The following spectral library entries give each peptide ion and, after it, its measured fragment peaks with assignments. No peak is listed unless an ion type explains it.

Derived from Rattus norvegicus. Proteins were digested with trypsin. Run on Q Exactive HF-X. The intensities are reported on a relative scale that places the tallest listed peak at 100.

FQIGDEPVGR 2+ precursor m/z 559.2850
(232.140, 9) "y(2)",(242.150, 4) "QI internal"
(248.140, 5) "a(2)",(259.110, 26) "b(2)-NH3"
(276.130, 72) "b(2)",(286.140, 4) "IGD internal"
(302.100, 3) "GDE internal",(331.210, 2) "y(3)"
(411.230, 9) "y(4)-NH3",(428.260, 45) "y(4)"
(476.750, 12) "y(9)-H2O++",(477.240, 3) "y(9)-NH3++"
(539.290, 7) "y(5)-H2O",(557.300, 54) "y(5)"
(672.330, 11) "y(6)",(729.350, 70) "y(7)"
(842.440, 100) "y(8)",(953.470, 15) "y(9)-NH3"
(970.500, 2) "y(9)"
Confidence: almost certain

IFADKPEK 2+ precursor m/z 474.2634
(244.130, 20) "DK internal",(258.150, 6) "y(2)-H2O"
(261.160, 22) "b(2)",(334.140, 9) "FAD internal"
(344.190, 6) "y(6)++",(355.200, 11) "y(3)-H2O"
(373.210, 100) "y(3)",(417.720, 16) "y(7)++"
(483.290, 9) "y(4)-H2O",(501.300, 44) "y(4)"
(616.330, 19) "y(5)",(669.360, 7) "y(6)-H2O"
(687.370, 89) "y(6)",(834.430, 63) "y(7)"
Confidence: almost certain

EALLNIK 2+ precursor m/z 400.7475
(201.090, 10) "b(2)",(242.190, 5) "y(2)-H2O"
(260.200, 44) "y(2)",(296.160, 8) "b(3)-H2O"
(300.710, 7) "y(5)++",(341.220, 31) "LLN internal"
(357.210, 30) "y(3)-NH3",(374.240, 72) "y(3)"
(469.320, 2) "y(4)-H2O",(470.300, 6) "y(4)-NH3"
(487.320, 100) "y(4)",(600.410, 43) "y(5)"
(671.450, 6) "y(6)"
Confidence: almost certain

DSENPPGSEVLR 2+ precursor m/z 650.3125
(203.070, 2) "b(2)",(226.080, 2) "EN-H2O internal"
(244.090, 2) "EN internal",(314.100, 5) "b(3)-H2O"
(332.110, 1) "b(3)",(379.210, 5) "y(7)++"
(387.270, 1) "y(3)",(427.740, 17) "y(8)++"
(446.150, 1) "b(4)",(586.320, 100) "y(5)-NH3"
(603.340, 1) "y(5)",(660.370, 4) "y(6)"
(757.420, 16) "y(7)",(836.460, 1) "y(8)-H2O"
(854.470, 19) "y(8)",(968.510, 3) "y(9)"
Confidence: almost certain

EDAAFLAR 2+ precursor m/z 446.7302
(227.070, 20) "b(2)-H2O",(229.130, 17) "y(2)-NH3"
(245.080, 16) "b(2)",(246.160, 38) "y(2)"
(290.150, 9) "AAF internal",(298.100, 47) "b(3)-H2O"
(342.210, 7) "y(3)-NH3",(359.240, 71) "y(3)"
(369.140, 18) "b(4)-H2O",(489.280, 22) "y(4)-NH3"
(506.310, 100) "y(4)",(577.350, 57) "y(5)"
(648.380, 37) "y(6)",(763.420, 12) "y(7)"
Confidence: almost certain

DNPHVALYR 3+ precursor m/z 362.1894
(202.080, 9) "a(2)",(212.070, 8) "b(2)-H2O"
(213.050, 13) "b(2)-NH3",(230.080, 8) "b(2)"
(235.120, 73) "PH internal",(321.160, 20) "y(2)-NH3"
(338.180, 61) "y(2)",(379.720, 55) "y(6)++"
(428.240, 17) "y(7)++",(447.170, 7) "b(4)-NH3"
(451.270, 49) "y(3)",(522.300, 80) "y(4)"
(621.370, 100) "y(5)",(758.430, 17) "y(6)"
Confidence: almost certain